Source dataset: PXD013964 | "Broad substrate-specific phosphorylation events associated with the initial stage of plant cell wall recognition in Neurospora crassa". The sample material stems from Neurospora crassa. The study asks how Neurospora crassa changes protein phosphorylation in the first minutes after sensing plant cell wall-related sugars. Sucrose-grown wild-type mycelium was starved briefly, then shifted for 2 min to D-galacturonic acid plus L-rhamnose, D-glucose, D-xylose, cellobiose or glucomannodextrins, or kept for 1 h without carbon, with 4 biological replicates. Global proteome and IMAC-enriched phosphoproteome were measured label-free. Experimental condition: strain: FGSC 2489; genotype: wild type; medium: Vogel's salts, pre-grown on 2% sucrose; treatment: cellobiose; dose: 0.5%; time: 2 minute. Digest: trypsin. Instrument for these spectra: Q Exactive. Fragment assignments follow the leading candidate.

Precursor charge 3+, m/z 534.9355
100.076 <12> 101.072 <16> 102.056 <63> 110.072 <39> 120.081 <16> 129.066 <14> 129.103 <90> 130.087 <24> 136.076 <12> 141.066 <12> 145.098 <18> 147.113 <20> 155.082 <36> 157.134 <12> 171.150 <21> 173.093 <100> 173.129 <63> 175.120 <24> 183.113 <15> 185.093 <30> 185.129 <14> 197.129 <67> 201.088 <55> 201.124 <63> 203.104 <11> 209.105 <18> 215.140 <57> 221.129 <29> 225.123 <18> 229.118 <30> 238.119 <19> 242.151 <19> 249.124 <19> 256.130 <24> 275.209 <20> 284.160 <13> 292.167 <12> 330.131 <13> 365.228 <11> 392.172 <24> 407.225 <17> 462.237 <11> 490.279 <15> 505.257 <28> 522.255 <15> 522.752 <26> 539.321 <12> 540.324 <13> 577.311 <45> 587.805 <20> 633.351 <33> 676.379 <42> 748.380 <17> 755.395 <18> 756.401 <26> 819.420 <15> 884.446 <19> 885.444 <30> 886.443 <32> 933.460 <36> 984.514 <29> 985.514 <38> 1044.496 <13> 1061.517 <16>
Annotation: [(173.09, "a(2)"), (102.06, "imm(E)"), (201.09, "b(2)"), (933.46, "y(8)"), (633.35, "y(5)"), (505.26, "y(4)"), (522.75, "y(9)-NH3²⁺"), (175.12, "y(1)"), (392.17, "y(3)"), (587.81, "y(10)²⁺"), (748.38, "y(6)"), (1061.52, "y(9)"), (101.07, "imm(Q)"), (522.26, "y(9)-H2O²⁺"), (819.42, "y(7)"), (330.13, "b(3)"), (1044.50, "y(9)-NH3")]
Top hit: AEEVLQNADKLGC(cam)R
Est. probability: 99%
Molecular formula: C65H111N21O24S
Calculated mass: 1601.7832 Da
Precursor error: +0.9 ppm
Intensity explained: 30%
Bond coverage: 11 of 13
Protein: Fimbrin (fim, Q7RVP7)
Position in protein: 351-364
Stretches of unproven order: A1-E2, G12-C13